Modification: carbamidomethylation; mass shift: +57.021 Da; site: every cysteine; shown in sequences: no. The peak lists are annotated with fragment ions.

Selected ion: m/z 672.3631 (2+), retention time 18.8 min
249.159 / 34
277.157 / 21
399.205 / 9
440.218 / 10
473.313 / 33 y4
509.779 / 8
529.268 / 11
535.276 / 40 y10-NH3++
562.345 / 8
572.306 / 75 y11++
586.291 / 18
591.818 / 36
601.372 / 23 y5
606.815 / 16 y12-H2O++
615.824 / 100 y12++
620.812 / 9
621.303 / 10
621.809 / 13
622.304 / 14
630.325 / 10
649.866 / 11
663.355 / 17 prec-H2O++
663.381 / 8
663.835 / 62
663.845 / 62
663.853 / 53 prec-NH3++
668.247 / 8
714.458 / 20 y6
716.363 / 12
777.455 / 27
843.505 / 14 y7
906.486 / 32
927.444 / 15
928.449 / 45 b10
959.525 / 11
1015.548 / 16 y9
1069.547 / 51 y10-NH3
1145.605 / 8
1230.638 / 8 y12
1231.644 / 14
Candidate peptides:
1. ISGAGDELQGIKR (confidence 99%)
Chemical formula: C56H98N18O20
Precursor neutral mass: 1342.712 Da

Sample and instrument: Sample from Flavobacterium sp. F52. The sample: material: whole cells; medium: minimal A medium with glucose. Enzyme: trypsin. Source instrument: Orbitrap Fusion.